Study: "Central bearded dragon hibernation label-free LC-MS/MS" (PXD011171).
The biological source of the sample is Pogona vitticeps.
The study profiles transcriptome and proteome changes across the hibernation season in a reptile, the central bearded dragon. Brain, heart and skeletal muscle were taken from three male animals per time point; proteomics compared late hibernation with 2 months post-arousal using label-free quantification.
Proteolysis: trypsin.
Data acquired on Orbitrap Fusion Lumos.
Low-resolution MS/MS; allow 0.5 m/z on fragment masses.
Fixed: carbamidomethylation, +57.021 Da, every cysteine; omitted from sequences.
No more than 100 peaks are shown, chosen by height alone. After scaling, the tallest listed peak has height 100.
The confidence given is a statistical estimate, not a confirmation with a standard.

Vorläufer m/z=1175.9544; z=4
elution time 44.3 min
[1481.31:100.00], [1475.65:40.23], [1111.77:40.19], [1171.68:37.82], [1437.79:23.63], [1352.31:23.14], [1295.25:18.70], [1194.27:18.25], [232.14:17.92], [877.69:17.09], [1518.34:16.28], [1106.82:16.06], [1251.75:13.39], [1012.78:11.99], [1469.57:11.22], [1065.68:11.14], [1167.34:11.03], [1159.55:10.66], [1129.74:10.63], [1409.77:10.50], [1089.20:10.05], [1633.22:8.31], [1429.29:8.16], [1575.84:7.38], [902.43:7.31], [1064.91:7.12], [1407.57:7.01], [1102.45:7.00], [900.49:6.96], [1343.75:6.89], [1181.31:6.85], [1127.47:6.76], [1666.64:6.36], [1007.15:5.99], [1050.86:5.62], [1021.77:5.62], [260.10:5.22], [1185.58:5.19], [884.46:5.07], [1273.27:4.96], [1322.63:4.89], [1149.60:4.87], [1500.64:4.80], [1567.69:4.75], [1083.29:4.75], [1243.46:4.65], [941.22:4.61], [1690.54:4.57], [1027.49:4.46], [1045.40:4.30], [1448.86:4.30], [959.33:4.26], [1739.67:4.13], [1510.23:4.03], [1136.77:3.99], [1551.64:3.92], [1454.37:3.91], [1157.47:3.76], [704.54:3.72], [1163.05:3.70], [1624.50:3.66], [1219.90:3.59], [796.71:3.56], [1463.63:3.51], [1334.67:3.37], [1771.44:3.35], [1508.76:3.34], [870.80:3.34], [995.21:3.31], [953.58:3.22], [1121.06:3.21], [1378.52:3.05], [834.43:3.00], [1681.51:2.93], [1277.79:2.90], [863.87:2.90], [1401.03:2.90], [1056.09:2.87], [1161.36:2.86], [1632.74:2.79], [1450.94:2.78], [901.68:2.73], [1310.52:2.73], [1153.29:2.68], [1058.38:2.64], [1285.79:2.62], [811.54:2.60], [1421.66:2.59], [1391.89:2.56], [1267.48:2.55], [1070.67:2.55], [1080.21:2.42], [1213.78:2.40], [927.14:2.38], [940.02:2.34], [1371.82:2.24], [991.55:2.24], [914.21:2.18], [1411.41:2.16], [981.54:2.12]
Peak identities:
811.54  y7
1243.46  y11
1500.64  y13
877.69  y15(2+)
1129.74  y19(2+)
1194.27  y20(2+)
1251.75  y21(2+)
1295.25  y22(2+)
1352.31  y23(2+)
1409.77  y24(2+)
1518.34  y26(2+)
1012.78  y26(3+)
1575.84  y27(2+)
1632.74  y28(2+)
1089.20  y28(3+)
1481.31  y37(3+)
260.10  b2
884.46  b7
1159.55  b9
1322.63  b10
1437.79  b11
1551.64  b12
1666.64  b13
232.14  y2 or a2
1429.29  y25-H2O(2+) or b35(3+)
1475.65  y37-H2O(3+) or y37-NH3(3+)
1171.68  p-H2O(4+)
Best candidate: CVPGRWQCDYDNDCGDNSDEESCKPRPCSESEFSCANGR - confident
Modified residues: only the fixed ones; Molecular formula: C184H274N60O74S6; Calculated monoisotopic mass: 4699.7846 Da; Share of listed intensity explained: 55%; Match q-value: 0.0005; Species: Pogona vitticeps; Residues whose order the peaks leave open: C1-V2, P3-Q7, C8-D9, C14-G15, E21-K24, P25-R26, P27-C28, S29-E32, F33-R39